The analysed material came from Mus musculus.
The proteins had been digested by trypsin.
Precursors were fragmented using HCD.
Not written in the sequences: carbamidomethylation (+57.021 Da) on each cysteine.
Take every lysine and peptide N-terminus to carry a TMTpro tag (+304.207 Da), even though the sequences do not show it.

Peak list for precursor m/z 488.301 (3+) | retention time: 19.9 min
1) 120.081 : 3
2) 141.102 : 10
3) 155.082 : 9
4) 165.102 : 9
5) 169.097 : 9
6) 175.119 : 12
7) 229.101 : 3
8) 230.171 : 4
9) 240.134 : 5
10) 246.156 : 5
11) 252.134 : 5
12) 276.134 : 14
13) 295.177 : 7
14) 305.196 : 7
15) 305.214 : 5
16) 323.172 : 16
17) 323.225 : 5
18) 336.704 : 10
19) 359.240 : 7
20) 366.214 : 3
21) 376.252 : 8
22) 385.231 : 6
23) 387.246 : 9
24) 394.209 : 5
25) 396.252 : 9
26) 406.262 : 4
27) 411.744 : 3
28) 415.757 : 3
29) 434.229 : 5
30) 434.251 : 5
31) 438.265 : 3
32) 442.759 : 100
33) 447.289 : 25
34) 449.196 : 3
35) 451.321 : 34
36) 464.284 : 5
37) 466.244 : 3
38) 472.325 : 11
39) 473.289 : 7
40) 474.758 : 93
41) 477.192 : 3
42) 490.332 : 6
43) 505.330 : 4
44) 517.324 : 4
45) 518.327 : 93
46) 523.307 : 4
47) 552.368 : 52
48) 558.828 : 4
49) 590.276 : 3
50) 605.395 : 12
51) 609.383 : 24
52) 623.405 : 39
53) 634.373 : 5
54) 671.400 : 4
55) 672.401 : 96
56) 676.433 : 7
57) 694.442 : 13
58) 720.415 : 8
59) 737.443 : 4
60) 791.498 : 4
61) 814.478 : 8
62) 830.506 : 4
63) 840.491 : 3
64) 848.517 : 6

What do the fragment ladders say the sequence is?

The uncharged mass of the precursor at m/z 488.301 (3+) is 1461.881 Da.

With water plus a proton (19.018) as the starting point, the y ladder from the C-terminus reads:
y1 451.321: +432.303 = K(+304.21)
y2 552.368: +101.047 = T
y3 623.405: +71.037 = A
y4 694.442: +71.037 = A
y5 791.498: +97.056 = P
y6 848.517: +57.019 = G
Gap between the last y ion and the whole peptide (MH+): 614.37 = a gap of unknown composition

b series, reading in from the N-terminus, initial value a proton (1.007):
b1 376.252: +375.245 = A with the terminal +304.21
b2 447.289: +71.037 = A
b3 518.327: +71.038 = A
b5 672.401: +154.074 = perhaps G + P (order unknown)
b7 840.491: +168.090 = perhaps A + P (order unknown)
Remaining mass between the last b ion and MH+ - H2O: 604.39 = a gap of unknown composition

Given the precursor mass, the b ion at 518.327 and the y ion at 848.517 break bonds that are 97.05 apart: P

Answer: the peptide is AAAPGPAATK, with calculated mass 1461.880 Da.

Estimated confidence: firm, 99%
Assignments: 451.321 y1; 552.368 y2; 623.405 y3; 694.442 y4; 791.498 y5; 396.252 y5++; 848.517 y6; 473.289 y7++; 376.252 b1; 447.289 b2; 518.327 b3; 672.401 b5; 840.491 b7; 605.395 y3-H2O; 676.433 y4-H2O; 387.246 y5-H2O++; 830.506 y6-H2O; 415.757 y6-H2O++; 464.284 y7-H2O++; 490.332 a3; 141.102 int. AP-CO; 155.082 int. PG; 169.097 int. AP; 240.134 int. AAP; 252.134 int. PGP; 323.172 int. APGP; 394.209 int. PGPAA; 305.214 tag ion